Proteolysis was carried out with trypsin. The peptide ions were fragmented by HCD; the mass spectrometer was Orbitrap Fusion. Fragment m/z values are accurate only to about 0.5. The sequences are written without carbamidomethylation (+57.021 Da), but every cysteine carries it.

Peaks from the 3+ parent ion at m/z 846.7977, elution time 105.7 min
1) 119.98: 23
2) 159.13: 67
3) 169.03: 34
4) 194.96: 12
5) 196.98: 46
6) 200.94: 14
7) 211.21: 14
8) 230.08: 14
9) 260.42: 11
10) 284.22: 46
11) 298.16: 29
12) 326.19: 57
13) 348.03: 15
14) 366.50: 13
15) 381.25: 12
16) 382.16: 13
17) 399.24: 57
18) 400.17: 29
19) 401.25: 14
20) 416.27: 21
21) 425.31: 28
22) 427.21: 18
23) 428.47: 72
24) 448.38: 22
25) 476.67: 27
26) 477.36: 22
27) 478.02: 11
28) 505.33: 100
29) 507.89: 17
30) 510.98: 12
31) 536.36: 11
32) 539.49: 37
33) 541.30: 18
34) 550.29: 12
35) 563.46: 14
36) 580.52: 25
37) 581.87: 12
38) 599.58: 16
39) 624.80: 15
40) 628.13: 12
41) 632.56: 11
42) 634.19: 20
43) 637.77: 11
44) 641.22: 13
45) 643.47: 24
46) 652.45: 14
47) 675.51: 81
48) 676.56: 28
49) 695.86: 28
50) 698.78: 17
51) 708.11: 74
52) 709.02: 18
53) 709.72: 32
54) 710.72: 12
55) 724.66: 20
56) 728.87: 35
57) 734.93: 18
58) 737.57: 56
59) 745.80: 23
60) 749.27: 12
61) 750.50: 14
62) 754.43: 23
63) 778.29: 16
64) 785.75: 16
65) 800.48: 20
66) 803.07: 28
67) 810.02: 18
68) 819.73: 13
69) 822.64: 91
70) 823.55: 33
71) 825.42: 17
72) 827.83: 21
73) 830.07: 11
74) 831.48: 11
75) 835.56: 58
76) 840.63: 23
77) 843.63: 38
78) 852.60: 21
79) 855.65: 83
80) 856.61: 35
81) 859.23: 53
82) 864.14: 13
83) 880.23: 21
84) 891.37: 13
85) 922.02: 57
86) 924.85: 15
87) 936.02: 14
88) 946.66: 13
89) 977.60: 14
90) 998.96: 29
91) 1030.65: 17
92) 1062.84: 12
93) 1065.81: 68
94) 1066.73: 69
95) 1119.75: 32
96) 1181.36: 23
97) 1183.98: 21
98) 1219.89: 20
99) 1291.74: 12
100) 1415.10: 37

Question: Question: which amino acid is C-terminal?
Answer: That is arginine (R).

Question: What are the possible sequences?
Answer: HVETLGAFPLPVEVNLFGIGATTR (99%)

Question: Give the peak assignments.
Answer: 448.38 y4, 505.33 y5, 675.51 y7, 822.64 y8, 737.57 y14++, 366.50 b3, 580.52 b5, 855.65 b8, 428.47 b8++, 1065.81 b10, 695.86 b13++, 745.80 b14++, 859.23 b16++, 676.56 y7 M+1, 823.55 y8 M+1, 856.61 b8 M+1